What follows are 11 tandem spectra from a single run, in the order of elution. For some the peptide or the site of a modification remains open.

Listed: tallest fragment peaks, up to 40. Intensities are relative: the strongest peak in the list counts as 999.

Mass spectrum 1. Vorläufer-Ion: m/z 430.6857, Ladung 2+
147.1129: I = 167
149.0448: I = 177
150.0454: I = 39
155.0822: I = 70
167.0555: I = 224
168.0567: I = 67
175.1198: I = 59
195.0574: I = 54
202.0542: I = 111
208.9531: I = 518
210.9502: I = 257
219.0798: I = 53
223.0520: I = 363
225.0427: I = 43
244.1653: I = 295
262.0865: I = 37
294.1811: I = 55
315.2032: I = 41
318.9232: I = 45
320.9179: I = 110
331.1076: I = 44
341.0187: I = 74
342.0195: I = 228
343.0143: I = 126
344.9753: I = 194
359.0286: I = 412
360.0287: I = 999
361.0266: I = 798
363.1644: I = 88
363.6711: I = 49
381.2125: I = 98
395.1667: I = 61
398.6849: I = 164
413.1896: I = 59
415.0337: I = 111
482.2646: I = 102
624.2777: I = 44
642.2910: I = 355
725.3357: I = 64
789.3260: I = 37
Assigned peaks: 147.1129 y1 +K, 294.1811 y2 +F, 381.2125 y3 +S, 482.2646 y4 +T, 642.2910 y5 +C[Carbamidomethyl], 789.3260 y6 +M[Oxidation], 395.1667 y6^2+, 219.0798 b2 +AM[Oxidation], 624.2777 y5-H2O, 155.0822 b2-CH4SO, 398.6849 precursor-CH4SO^2+
Best hit: AM[Oxidation]C[Carbamidomethyl]TSFK
Estimated confidence: 90%
Also possible: none
Calculated monoisotopic mass: 859.3568 Da
Explained intensity: 18%
Specificity: one end was not made by the enzyme
Residues whose order the peaks leave open: none

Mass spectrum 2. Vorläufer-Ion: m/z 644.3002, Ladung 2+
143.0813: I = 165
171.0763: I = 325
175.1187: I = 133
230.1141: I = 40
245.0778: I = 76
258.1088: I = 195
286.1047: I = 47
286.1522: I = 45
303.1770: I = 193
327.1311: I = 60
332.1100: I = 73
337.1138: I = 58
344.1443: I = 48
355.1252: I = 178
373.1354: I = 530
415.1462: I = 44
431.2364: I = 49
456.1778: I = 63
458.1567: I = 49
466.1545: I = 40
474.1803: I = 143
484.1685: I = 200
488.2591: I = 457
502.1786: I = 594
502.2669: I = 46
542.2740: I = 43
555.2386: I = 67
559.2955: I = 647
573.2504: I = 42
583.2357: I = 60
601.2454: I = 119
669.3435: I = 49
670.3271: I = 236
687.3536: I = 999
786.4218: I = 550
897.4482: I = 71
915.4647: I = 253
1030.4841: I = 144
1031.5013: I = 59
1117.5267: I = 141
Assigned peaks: 175.1187 y1 +R, 303.1770 y2 +Q, 431.2364 y3 +Q, 488.2591 y4 +G, 559.2955 y5 +A, 687.3536 y6 +Q, 786.4218 y7 +V, 915.4647 y8 +E, 1030.4841 y9 +D, 1117.5267 y10 +S, 171.0763 b2 +[Delta:H(2)C(2)]-SG, 258.1088 b3 +S, 373.1354 b4 +D, 502.1786 b5 +E, 601.2454 b6 +V, 286.1522 y2-NH3, 542.2740 y5-NH3, 670.3271 y6-NH3, 897.4482 y8-H2O, 355.1252 b4-H2O, 484.1685 b5-H2O, 583.2357 b6-H2O, 143.0813 a2, 230.1141 a3, 474.1803 a5, 573.2504 a6, 245.0778 internal-DE, 332.1100 internal-SDE, 344.1443 internal-DEV
Best hit: [Delta:H(2)C(2)]-SGSDEVQAGQQR
Estimated confidence: 90%
Also possible: none
Calculated monoisotopic mass: 1286.5851 Da
Explained intensity: 92%
Residues whose order the peaks leave open: S1-G2

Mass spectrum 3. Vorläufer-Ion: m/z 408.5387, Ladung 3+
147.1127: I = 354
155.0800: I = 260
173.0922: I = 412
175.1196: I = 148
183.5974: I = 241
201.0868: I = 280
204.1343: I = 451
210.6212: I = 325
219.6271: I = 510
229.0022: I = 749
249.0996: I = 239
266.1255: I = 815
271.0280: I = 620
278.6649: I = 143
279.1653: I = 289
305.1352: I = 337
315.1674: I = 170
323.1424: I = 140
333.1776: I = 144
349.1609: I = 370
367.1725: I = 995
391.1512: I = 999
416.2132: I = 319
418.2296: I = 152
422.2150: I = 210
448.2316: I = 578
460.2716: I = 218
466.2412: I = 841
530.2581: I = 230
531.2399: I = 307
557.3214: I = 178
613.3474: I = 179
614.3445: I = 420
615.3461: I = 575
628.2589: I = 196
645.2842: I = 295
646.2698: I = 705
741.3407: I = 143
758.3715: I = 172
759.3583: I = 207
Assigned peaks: 147.1127 y1 +K, 204.1343 y2 +G, 333.1776 y3 +E, 416.2132 y4 +T[Dehydrated], 530.2581 y5 +N, 645.2842 y6 +D, 323.1424 y6^2+, 758.3715 y7 +L, 266.1255 b2 +HQ, 367.1725 b3 +T, 466.2412 b4 +V, 315.1674 y3-H2O, 628.2589 y6-NH3, 741.3407 y7-NH3, 249.0996 b2-NH3, 349.1609 b3-H2O, 448.2316 b4-H2O
Best hit: HQTVLDNT[Dehydrated]EGK
Estimated confidence: 60%
Also possible: HQTVLD[Dehydrated]NTEGK, probability 25%; HQTVLDNTE[Dehydrated]GK, probability 5%
Too few site-determining ions to place the modification firmly.

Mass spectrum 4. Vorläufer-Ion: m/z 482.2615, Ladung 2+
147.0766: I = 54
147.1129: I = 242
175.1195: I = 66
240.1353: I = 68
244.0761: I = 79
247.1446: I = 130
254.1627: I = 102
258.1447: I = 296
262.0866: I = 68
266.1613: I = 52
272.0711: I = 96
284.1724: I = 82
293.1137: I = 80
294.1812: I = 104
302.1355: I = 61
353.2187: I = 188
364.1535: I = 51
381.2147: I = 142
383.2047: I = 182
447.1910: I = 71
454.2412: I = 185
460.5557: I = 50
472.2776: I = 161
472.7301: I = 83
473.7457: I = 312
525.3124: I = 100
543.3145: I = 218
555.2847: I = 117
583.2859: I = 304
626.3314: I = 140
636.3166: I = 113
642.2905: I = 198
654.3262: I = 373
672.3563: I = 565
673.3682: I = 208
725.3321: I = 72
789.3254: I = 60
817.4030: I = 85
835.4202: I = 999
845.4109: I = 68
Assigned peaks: 147.1129 y1 +K, 258.1447 y2 +E[Dehydrated], 472.2776 y4 +TL, 543.3145 y5 +A, 672.3563 y6 +E, 835.4202 y7 +Y, 817.4030 b7, 240.1353 y2-H2O, 353.2187 y3-H2O, 473.7457 precursor-NH3^2+, 293.1137 internal-YE, 302.1355 internal-EAT, 364.1535 internal-YEA
Best hit: KYEATLE[Dehydrated]K
Estimated confidence: 80%
Also possible: KYEAT[Dehydrated]LEK, probability 10%
Too few site-determining ions to place the modification firmly.

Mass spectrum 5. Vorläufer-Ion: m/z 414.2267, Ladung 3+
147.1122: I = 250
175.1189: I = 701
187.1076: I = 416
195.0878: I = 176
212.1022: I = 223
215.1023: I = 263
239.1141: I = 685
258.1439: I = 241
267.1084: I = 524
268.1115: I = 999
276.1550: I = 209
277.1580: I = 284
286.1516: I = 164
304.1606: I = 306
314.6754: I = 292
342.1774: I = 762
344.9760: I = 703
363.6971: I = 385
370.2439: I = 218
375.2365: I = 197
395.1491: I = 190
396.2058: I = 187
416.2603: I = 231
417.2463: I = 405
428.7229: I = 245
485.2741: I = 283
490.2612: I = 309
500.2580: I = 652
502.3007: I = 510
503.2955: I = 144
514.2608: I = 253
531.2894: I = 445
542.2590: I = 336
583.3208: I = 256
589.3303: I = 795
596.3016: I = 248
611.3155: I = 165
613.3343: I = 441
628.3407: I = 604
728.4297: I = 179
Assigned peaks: 175.1189 y1 +R, 304.1606 y2 +Q[Deamidated], 417.2463 y3 +I, 531.2894 y4 +N, 628.3407 y5 +P, 314.6754 y5^2+, 370.2439 b3 +KLQ, 485.2741 b4 +D, 613.3343 b5 +Q, 286.1516 y2-H2O, 514.2608 y4-NH3, 611.3155 y5-NH3, 596.3016 b5-NH3
Best hit: KLQDQPNIQ[Deamidated]R
Estimated confidence: 98%
Also possible: none
Calculated monoisotopic mass: 1239.6571 Da
Explained intensity: 30%
Residues whose order the peaks leave open: K1-Q3

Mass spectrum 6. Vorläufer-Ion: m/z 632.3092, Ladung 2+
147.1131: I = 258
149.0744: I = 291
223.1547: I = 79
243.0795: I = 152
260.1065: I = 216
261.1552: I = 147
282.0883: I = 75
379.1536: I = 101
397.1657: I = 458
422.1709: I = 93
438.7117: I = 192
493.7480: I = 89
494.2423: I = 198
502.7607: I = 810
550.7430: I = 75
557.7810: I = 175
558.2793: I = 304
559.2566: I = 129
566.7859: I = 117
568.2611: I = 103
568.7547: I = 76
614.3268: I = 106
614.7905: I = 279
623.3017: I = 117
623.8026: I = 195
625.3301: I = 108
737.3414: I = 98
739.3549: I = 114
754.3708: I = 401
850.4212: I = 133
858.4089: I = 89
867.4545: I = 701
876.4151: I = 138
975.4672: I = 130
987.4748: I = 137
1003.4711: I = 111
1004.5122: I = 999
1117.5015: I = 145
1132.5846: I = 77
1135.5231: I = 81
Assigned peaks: 147.1131 y1 +K, 261.1552 y2 +N, 754.3708 y6, 867.4545 y7 +L, 1004.5122 y8 +H, 502.7607 y8^2+, 566.7859 y9^2+ +Q, 260.1065 b2 +MQ, 397.1657 b3 +H, 1003.4711 b8, 1117.5015 b9 +N, 559.2566 b9^2+, 737.3414 y6-NH3, 850.4212 y7-NH3, 494.2423 y8-NH3^2+, 557.7810 y9-H2O^2+, 558.2793 y9-NH3^2+, 243.0795 b2-NH3, 379.1536 b3-H2O, 550.7430 b9-NH3^2+, 975.4672 a8, 623.3017 precursor-H2O^2+, 623.8026 precursor-NH3^2+
Best hit: MQHLEQTLNK plus a sodium ion in place of a proton (+21.982 Da), site not determined
Estimated confidence: 90%
Also possible: none

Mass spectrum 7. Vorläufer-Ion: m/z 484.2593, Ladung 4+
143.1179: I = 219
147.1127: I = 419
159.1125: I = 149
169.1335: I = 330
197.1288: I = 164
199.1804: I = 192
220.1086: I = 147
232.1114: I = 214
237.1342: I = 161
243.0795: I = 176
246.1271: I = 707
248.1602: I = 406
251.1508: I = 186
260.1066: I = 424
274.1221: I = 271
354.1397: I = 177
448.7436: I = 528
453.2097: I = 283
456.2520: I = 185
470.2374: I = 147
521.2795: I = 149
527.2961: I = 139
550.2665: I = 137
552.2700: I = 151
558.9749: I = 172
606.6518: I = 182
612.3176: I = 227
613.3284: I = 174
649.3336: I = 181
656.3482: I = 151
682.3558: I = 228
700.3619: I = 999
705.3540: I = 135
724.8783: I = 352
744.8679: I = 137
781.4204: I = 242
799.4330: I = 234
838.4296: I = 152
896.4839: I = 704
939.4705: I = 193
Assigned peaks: 147.1127 y1 +K, 248.1602 y2 +T, 613.3284 y5 +EHV, 700.3619 y6 +S, 799.4330 y7 +V, 896.4839 y8 +P, 448.7436 y8^2+, 656.3482 y11^2+ +EK[Carbamidomethyl]T, 724.8783 y12^2+ +H, 781.4204 y13^2+ +L, 521.2795 y13^3+, 558.9749 y14^3+ +L, 612.3176 y15^3+ +C[Carbamidomethyl], 260.1066 b2 +VC[Carbamidomethyl], 682.3558 y6-H2O, 232.1114 a2, 169.1335 internal-PV-CO, 197.1288 internal-PV, 237.1342 internal-HV, 246.1271 internal-C[Carbamidomethyl]L-CO, 251.1508 internal-LH, 274.1221 internal-C[Carbamidomethyl]L, 354.1397 internal-SEH, 453.2097 internal-VSEH, 649.3336 internal-PVSEHV
Best hit: VC[Carbamidomethyl]LLHEK[Carbamidomethyl]TPVSEHVTK
Estimated confidence: 40%
Also possible: VC[Carbamidomethyl]LLHE[Carbamidomethyl]KTPVSEHVTK, probability 20%; VC[Carbamidomethyl]LLH[Carbamidomethyl]EKTPVSEHVTK, probability 15%
Too few site-determining ions to place the modification firmly.

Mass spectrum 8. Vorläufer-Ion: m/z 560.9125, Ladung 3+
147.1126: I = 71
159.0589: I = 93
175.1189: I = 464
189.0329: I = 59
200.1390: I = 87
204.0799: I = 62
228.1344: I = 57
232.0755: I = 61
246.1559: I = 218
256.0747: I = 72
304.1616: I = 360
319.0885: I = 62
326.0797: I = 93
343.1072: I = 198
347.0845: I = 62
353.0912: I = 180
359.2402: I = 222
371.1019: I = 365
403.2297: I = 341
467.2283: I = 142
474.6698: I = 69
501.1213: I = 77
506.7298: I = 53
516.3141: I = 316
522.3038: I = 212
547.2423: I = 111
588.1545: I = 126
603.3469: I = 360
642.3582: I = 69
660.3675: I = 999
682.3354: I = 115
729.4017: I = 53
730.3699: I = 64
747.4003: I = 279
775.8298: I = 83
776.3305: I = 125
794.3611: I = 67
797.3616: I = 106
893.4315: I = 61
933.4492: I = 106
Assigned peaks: 175.1189 y1 +R, 246.1559 y2 +A, 359.2402 y3 +L, 522.3038 y4 +Y, 682.3354 y5 +C[Carbamidomethyl], 797.3616 y6 +D
Best hit: KPVDQYEDC[Carbamidomethyl]YLAR and an aluminium ion in place of three protons (+23.958 Da), position not fixed by the fragments
Estimated confidence: 90%
Also possible: none

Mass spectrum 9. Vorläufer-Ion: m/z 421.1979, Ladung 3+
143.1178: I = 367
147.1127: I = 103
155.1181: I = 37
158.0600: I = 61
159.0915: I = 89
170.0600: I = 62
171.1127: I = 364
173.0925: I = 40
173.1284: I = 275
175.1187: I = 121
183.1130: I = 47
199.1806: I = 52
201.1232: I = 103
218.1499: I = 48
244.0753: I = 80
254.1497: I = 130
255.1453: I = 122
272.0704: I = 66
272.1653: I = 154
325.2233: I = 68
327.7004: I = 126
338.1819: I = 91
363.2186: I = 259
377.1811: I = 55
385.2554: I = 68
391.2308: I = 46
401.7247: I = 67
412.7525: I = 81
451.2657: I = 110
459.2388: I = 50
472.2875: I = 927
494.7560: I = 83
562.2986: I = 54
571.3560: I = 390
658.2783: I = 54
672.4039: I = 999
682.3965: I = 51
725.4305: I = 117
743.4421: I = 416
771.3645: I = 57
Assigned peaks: 175.1187 y1 +R, 338.1819 y2 +Y, 451.2657 y3 +L, 562.2986 y4-H2O, 159.0915 imm W
Best hit: WKEDVELYR, carrying an aluminium ion in place of three protons (+23.958 Da) at an undetermined site
Estimated confidence: 40%
Also possible: none

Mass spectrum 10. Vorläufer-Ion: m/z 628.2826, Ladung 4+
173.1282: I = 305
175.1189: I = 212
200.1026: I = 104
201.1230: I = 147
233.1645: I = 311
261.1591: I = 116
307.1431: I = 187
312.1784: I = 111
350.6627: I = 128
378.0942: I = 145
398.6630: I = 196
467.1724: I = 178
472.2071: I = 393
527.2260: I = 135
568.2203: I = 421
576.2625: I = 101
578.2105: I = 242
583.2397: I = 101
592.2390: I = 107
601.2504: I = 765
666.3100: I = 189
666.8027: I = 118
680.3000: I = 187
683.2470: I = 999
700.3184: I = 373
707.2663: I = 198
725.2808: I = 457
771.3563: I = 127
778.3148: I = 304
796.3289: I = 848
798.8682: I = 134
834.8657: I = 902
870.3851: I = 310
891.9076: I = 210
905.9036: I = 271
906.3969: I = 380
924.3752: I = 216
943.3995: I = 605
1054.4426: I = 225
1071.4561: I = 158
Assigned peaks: 175.1189 y1 +R, 312.1784 y2 +H, 472.2071 y3 +C[Carbamidomethyl], 601.2504 y4 +E, 700.3184 y5 +V, 350.6627 y5^2+, 771.3563 y6 +A, 576.2625 y10^2+, 261.1591 b2 +LF, 583.2397 y4-H2O, 233.1645 a2
Best hit: LFQEEFPGIPYPPDAAVEC[Carbamidomethyl]HR and a calcium ion in place of two protons (+37.947 Da), position not fixed by the fragments
Estimated confidence: 40%
Also possible: none

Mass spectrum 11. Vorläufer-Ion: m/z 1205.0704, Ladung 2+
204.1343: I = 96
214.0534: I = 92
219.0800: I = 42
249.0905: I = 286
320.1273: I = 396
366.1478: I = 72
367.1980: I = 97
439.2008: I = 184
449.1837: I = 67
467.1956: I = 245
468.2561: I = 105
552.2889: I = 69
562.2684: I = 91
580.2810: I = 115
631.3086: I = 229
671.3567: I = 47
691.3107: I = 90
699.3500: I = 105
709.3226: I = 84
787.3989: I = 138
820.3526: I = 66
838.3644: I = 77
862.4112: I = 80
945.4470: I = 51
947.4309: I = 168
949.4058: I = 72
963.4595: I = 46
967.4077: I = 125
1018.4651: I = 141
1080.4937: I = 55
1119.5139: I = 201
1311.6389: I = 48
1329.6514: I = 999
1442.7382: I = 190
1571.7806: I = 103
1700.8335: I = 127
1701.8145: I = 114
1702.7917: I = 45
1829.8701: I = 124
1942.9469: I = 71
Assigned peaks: 204.1343 y2 +GK, 367.1980 y3 +Y, 631.3086 y5 +YT, 787.3989 y7 +GV, 947.4309 y8 +C[Carbamidomethyl], 1018.4651 y9 +A, 1119.5139 y10 +T, 1329.6514 y12 +PI, 1442.7382 y13 +L, 1571.7806 y14 +E, 1700.8335 y15 +E, 1829.8701 y16 +E, 1942.9469 y17 +L, 249.0905 b2 +TM[Oxidation], 320.1273 b3 +A, 467.1956 b4 +F, 580.2810 b5 +L, 709.3226 b6 +E, 838.3644 b7 +E, 967.4077 b8 +E, 1080.4937 b9 +L, 1311.6389 y12-H2O, 963.4595 y17-NH3^2+, 449.1837 b4-H2O, 562.2684 b5-H2O, 691.3107 b6-H2O, 820.3526 b7-H2O, 949.4058 b8-H2O, 439.2008 a4, 552.2889 a5, 219.0800 internal-M[Oxidation]A, 366.1478 internal-M[Oxidation]AF
Best hit: TM[Oxidation]AFLEEELPITAC[Carbamidomethyl]GVYTYGK
Estimated confidence: 99%
Also possible: none
Calculated monoisotopic mass: 2408.1280 Da
Explained intensity: 88%
Residues whose order the peaks leave open: T1-M2, P10-I11, G15-V16, Y17-T18, G20-K21

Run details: Sample: Mus musculus. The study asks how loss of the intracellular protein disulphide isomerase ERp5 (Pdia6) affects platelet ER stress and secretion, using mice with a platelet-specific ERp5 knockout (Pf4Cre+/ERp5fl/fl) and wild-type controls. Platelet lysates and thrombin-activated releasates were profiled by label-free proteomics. Sample details: genotype: wild type; material: platelet releasate; treatment: thrombin 0.5 U/ml; time: 5 min; sex: male. Proteolysis was carried out with trypsin. Mass spectrometer Q Exactive HF, fragmentation HCD.